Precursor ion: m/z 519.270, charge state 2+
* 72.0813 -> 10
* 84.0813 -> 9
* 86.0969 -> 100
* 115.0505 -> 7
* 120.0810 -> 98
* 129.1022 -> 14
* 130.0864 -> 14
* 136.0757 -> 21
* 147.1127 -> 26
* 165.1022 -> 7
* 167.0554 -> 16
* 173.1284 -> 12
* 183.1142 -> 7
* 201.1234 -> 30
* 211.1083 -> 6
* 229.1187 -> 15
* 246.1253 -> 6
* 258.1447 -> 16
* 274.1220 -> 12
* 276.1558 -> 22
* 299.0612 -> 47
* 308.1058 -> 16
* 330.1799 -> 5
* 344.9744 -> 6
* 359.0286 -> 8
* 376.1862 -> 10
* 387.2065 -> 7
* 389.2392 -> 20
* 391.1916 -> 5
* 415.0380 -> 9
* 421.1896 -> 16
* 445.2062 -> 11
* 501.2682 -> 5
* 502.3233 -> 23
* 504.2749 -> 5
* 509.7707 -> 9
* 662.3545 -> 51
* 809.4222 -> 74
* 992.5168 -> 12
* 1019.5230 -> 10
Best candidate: (+27.99)-SIFC(+57.02)IIEK
Conf.: favoured
Other candidates: S(+27.99)IFC(+57.02)IIEK - outside chance
Precursor neutral mass: 1036.525 Da
Interpreted peaks (first sequence): 84.0813 imm K-NH3 | 86.0969 imm L/I | 120.0810 imm F | 129.1022 y1-H2O | 130.0864 y1-NH3 | 147.1127 y1 | 201.1234 a2 | 211.1083 b2-H2O | 229.1187 b2 | 246.1253 int. C(+57.02)I-CO | 258.1447 y2-H2O | 274.1220 int. C(+57.02)I | 276.1558 y2 | 308.1058 int. FC(+57.02) | 376.1862 b3 | 387.2065 int. C(+57.02)II | 389.2392 y3 | 421.1896 int. IFC(+57.02) | 502.3233 y4 | 662.3545 y5 | 809.4222 y6

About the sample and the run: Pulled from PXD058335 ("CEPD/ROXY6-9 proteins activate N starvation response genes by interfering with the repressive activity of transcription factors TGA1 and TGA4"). Organism of origin: Arabidopsis thaliana. Experimental condition: strain: Col-0; material: root; treatment: biotin 150 µM, 1 h; extract: streptavidin pull-down of biotinylated proteins. Digestion of the proteins employed trypsin. Source instrument: Q Exactive HF. The software merged each recognised isotope cluster into one peak at charge 1.